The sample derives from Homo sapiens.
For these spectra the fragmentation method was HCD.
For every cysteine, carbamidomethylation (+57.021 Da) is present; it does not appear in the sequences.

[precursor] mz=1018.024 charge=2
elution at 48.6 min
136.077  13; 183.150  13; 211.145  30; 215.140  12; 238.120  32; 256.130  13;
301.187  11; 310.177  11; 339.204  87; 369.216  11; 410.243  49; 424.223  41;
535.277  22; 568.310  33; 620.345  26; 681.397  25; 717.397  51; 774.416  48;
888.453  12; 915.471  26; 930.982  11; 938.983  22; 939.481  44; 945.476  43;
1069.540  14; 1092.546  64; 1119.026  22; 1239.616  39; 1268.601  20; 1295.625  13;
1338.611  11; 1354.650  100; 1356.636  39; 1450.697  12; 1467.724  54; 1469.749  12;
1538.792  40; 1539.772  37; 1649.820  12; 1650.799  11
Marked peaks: 1354.650 (y12); 339.204 (int PLQ); 1092.546 (y10); 1467.724 (y13); 717.397 (y6); 410.243 (int PLQA); 774.416 (y7); 939.481 (y17++ 13C); 945.476 (y9); 424.223 (y3); 1538.792 (y14); 1239.616 (y11); 568.310 (b6); 238.120 (b3-H2O); 211.145 (int PL); 620.345 (y5); 681.397 (b7); 938.983 (y17++); 183.150 (int PL-CO); 136.077 (Imm-Y); 256.130 (b3); 1649.820 (y15-NH3); 1450.697 (y13-NH3); 888.453 (y8); 369.216 (b4); 310.177 (y2)
Sequence: ASPLQALDFFGNGPPVNYK [99%]
Formula: C95H139N23O27
Calculated monoisotopic mass: 2034.0211 Da
Matched intensity: 78%
Backbone bonds with an ion: 15 of 18
Protein's organism: Homo sapiens
Neutral mass: 2034.033 Da
Order not shown by the fragments: A1-S2, P15-V16, Y18-K19